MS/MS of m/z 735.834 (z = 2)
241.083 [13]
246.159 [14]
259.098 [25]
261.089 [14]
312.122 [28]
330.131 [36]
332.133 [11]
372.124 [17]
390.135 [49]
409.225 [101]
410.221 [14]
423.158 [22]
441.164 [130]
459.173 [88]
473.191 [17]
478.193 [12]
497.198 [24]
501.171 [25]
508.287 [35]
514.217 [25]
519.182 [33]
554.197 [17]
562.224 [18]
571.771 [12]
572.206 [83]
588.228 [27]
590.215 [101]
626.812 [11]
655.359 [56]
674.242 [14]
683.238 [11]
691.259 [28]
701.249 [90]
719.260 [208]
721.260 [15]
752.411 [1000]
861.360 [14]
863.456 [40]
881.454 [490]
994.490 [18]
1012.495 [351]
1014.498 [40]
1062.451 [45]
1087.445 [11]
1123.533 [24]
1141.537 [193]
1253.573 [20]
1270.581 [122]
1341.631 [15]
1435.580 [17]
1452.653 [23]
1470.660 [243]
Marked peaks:
y(6): 752.411
y(7): 881.454
y(8): 1012.495
p: 1470.660
b(6): 719.260
y(9): 1141.537
b(4)-H2O: 441.164
y(10): 1270.581
b(5): 590.215
y(3): 409.225
b(6)-H2O: 701.249
b(4): 459.173
b(5)-H2O: 572.206
y(5): 655.359
internal-EEM: 390.135
b(9): 1062.451
b(3): 330.131
y(4): 508.287
b(3)-H2O: 312.122
a(6): 691.259
y(9)-H2O: 1123.533
a(5): 562.224
y(8)-H2O: 994.490
internal-EEM-H2O: 372.124
y(11): 1341.631
y(2): 246.159
internal-EM: 261.089
Ranked matches:
- EAEEMEPFVYAR | 0.99
Mods: none; Monoisotopic mass: 1469.6497 Da; Bond coverage: 10 of 11; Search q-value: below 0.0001; Protein's organism: Phytophthora nicotianae

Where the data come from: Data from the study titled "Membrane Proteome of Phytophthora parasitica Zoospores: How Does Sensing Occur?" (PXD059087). The sample comes from Phytophthora nicotianae. Flagella and cell bodies separated, membrane proteins enriched (Mem-PER kit), SDS-PAGE gel bands trypsin-digested, C18 desalted; nanoElute C18 Aurora column, timsTOF Pro, positive DDA-PASEF, PEAKS label-free quantification. Conditions of this sample: material: zoospore flagella membrane fraction; time: zoospore stage; medium: V8 liquid medium, then 2% water agar for 7 days, zoospores released in water; extract: membrane-enriched (Mem-PER), SDS-PAGE gel band in-gel tryptic digest. The protease here was trypsin. Instrument | timsTOF Pro.